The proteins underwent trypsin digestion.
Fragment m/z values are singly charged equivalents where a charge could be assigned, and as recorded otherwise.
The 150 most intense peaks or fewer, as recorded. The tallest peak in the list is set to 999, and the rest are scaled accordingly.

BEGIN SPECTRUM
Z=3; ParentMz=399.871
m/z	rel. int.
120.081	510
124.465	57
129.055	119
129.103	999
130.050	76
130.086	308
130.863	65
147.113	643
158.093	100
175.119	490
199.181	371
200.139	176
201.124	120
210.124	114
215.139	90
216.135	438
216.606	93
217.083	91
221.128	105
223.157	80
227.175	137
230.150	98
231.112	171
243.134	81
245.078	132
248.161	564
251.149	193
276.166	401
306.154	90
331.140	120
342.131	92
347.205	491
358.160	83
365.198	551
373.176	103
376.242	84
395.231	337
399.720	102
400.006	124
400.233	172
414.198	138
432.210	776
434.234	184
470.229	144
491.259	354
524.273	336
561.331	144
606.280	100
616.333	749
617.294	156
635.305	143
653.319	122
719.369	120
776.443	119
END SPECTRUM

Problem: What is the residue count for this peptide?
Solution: 10 amino acid residues.

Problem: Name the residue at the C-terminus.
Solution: K (lysine).

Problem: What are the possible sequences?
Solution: SKTDLEEFTK 99%

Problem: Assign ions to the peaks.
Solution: 147.11 [y1]; 248.16 [y2]; 395.23 [y3]; 524.27 [y4]; 653.32 [y5]; 216.14 [b2]; 432.21 [b4]; 216.61 [b4++]; 129.10 [y1-H2O]; 130.09 [y1-NH3]; 230.15 [y2-H2O]; 635.31 [y5-H2O]; 414.20 [b4-H2O]; 358.16 [internal-DLE]; 120.08 [F immonium]